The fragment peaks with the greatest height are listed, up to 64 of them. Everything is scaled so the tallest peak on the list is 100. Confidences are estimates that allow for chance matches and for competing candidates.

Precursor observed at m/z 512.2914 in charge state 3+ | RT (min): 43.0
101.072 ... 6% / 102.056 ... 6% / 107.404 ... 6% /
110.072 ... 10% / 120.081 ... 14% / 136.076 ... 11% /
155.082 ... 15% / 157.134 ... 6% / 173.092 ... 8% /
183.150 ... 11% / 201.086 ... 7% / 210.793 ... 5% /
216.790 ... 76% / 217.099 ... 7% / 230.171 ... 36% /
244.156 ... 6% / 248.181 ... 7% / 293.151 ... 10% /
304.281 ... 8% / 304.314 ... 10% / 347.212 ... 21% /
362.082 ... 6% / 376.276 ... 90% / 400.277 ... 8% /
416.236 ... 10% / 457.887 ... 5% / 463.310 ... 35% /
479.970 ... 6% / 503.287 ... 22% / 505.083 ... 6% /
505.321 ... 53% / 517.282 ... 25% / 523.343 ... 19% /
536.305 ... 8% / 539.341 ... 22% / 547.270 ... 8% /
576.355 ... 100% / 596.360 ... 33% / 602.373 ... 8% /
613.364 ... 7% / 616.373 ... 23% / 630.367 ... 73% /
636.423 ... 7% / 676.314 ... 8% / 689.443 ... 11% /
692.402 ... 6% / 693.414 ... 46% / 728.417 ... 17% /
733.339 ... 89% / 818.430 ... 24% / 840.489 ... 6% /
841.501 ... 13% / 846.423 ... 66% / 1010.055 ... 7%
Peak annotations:
576.355: y3
376.276: y1
733.339: b5
846.423: b6
505.321: y2
230.171: tag ion
818.430: a6
689.443: y4
416.236: b2
676.314: b4
547.270: b3
244.156: y2-H2O^2
102.056: imm. E
Rank 1: [TMT6plex]-ADMEGLIAEK[TMT6plex]
Probability: 99%
Theoretical neutral mass: 1533.8478 Da | Precursor error: +3.0 ppm | Intensity explained: 44% | Backbone bonds with an ion: 8 of 9 | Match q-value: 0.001 | Organism: Rattus norvegicus | Neutral mass: 1533.852 Da | Order not shown by the fragments: A1-D2

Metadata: Species sampled: Rattus norvegicus. Sample conditions: material: adenohypophysis; multiplexed conditions: negative control and GnRH (gonadorelin) treated. Cleaved with trypsin. Acquired on Q Exactive HF with HCD.